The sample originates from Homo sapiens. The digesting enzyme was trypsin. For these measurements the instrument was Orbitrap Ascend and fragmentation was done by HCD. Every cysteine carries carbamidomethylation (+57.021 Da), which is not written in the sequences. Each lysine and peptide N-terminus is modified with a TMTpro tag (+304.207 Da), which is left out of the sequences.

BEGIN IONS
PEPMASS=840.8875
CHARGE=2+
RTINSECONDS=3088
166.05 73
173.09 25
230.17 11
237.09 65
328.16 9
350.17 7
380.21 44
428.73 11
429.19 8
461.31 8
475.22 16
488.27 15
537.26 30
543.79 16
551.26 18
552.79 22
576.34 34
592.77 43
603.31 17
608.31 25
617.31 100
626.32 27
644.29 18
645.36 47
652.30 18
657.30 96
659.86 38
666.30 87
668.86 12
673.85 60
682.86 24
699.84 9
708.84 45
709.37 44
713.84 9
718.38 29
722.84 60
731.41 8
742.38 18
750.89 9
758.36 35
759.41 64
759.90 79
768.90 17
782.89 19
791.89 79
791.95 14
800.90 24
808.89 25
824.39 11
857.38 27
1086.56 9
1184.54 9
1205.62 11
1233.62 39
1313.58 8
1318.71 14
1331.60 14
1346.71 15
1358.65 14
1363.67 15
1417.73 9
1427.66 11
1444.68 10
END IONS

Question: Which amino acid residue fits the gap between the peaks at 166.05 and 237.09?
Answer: The gap is 71.04, which matches alanine (A), residue mass 71.04.

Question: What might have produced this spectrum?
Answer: RDS(ph)NPFTEIAM(ox) [confident, 99%]

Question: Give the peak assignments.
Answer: b8-H3PO4++ = 617.31 | b8-H2O++ = 657.30 | b8++ = 666.30 | parent-H3PO4++ = 791.89 | y1 = 166.05 | y2 = 237.09 | b4-H3PO4 = 759.41 | b9++ = 722.84 | b9-H3PO4++ = 673.85 | b3-H3PO4 = 645.36 | b10-H3PO4++ = 709.37 | b7-H2O++ = 592.77 | b8-H3PO4 = 1233.62 | b10++ = 758.36 | b2 = 576.34 | b4 = 857.38 | parent-CH4SO++ = 808.89 | y2-CH4SO = 173.09 | b7-H3PO4++ = 552.79 | b6++ = 551.26 | internal-PFTE = 475.22 | b9-H3PO4 = 1346.71 | b8 = 1331.60 | y7 = 824.39 | b9-NH3 = 1427.66 | b5-H3PO4++ = 428.73 | b9 = 1444.68 | b9-H2O++ = 713.84 | b7-H2O = 1184.54 | b10-H3PO4 = 1417.73 | b8-H2O = 1313.58 | b1 = 461.31 | y3 = 350.17

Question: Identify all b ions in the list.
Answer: b1, b2, b4, b6, b8, b9 and b10.

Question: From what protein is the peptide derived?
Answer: Small conductance calcium-activated potassium channel protein 3 (KCNN3, Q9UGI6), residues 165 to 175.

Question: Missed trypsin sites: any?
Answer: The number of missed sites is 1: after R1.